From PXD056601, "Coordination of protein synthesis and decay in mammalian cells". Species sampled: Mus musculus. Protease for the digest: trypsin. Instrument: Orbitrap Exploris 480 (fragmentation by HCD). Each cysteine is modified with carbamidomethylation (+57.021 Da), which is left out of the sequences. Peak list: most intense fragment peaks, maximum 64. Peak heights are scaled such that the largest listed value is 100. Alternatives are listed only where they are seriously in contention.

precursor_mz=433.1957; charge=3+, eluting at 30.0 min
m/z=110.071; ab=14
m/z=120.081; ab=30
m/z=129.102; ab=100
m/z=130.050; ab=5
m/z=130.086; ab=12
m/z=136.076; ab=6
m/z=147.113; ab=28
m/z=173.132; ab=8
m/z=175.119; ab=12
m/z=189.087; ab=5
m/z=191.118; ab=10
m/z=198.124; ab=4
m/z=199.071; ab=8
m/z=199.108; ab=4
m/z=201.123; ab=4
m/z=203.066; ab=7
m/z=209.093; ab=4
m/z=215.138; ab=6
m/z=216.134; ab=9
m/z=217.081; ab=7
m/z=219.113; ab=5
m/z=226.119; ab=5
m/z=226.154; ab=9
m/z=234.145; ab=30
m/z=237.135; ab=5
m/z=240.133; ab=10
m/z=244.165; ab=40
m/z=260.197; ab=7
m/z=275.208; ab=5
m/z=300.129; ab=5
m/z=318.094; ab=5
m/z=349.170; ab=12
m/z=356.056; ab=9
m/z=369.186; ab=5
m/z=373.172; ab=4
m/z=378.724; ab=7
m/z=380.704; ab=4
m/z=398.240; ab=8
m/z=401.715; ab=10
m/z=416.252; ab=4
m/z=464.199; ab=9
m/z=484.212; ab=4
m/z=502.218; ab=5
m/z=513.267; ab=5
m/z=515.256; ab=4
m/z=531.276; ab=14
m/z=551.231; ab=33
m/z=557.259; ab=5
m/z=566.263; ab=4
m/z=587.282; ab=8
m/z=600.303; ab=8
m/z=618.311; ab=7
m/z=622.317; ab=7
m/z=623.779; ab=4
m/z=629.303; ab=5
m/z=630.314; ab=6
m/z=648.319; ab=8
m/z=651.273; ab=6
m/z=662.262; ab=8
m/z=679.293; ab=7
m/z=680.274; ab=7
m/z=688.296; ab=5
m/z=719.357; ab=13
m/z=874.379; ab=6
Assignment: KSLSDSESDDSK
Conf.: 99%
Mass error: -2.2 ppm
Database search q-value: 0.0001
Observed mass: 1296.565 Da
Order not shown by the fragments: K1-S2, L3-S4
Peak identities:
m/z=110.071; ab=14; assignment=?
m/z=120.081; ab=30; assignment=?
m/z=129.102; ab=100; assignment=y1-H2O
m/z=130.050; ab=5; assignment=?
m/z=130.086; ab=12; assignment=y1-NH3
m/z=136.076; ab=6; assignment=?
m/z=147.113; ab=28; assignment=y1
m/z=173.132; ab=8; assignment=?
m/z=175.119; ab=12; assignment=?
m/z=189.087; ab=5; assignment=?
m/z=191.118; ab=10; assignment=?
m/z=198.124; ab=4; assignment=b2-H2O
m/z=199.071; ab=8; assignment=?
m/z=199.108; ab=4; assignment=b2-NH3
m/z=201.123; ab=4; assignment=?
m/z=203.066; ab=7; assignment=?
m/z=209.093; ab=4; assignment=?
m/z=215.138; ab=6; assignment=?
m/z=216.134; ab=9; assignment=b2
m/z=217.081; ab=7; assignment=?
m/z=219.113; ab=5; assignment=?
m/z=226.119; ab=5; assignment=?
m/z=226.154; ab=9; assignment=?
m/z=234.145; ab=30; assignment=y2
m/z=237.135; ab=5; assignment=?
m/z=240.133; ab=10; assignment=?
m/z=244.165; ab=40; assignment=?
m/z=260.197; ab=7; assignment=?
m/z=275.208; ab=5; assignment=?
m/z=300.129; ab=5; assignment=?
m/z=318.094; ab=5; assignment=SDD internal
m/z=349.170; ab=12; assignment=y3
m/z=356.056; ab=9; assignment=?
m/z=369.186; ab=5; assignment=?
m/z=373.172; ab=4; assignment=?
m/z=378.724; ab=7; assignment=?
m/z=380.704; ab=4; assignment=?
m/z=398.240; ab=8; assignment=b4-H2O
m/z=401.715; ab=10; assignment=?
m/z=416.252; ab=4; assignment=b4
m/z=464.199; ab=9; assignment=y4
m/z=484.212; ab=4; assignment=?
m/z=502.218; ab=5; assignment=?
m/z=513.267; ab=5; assignment=b5-H2O
m/z=515.256; ab=4; assignment=?
m/z=531.276; ab=14; assignment=b5
m/z=551.231; ab=33; assignment=y5
m/z=557.259; ab=5; assignment=?
m/z=566.263; ab=4; assignment=?
m/z=587.282; ab=8; assignment=?
m/z=600.303; ab=8; assignment=b6-H2O
m/z=618.311; ab=7; assignment=b6
m/z=622.317; ab=7; assignment=?
m/z=623.779; ab=4; assignment=?
m/z=629.303; ab=5; assignment=?
m/z=630.314; ab=6; assignment=?
m/z=648.319; ab=8; assignment=?
m/z=651.273; ab=6; assignment=?
m/z=662.262; ab=8; assignment=y6-H2O
m/z=679.293; ab=7; assignment=?
m/z=680.274; ab=7; assignment=y6
m/z=688.296; ab=5; assignment=?
m/z=719.357; ab=13; assignment=?
m/z=874.379; ab=6; assignment=?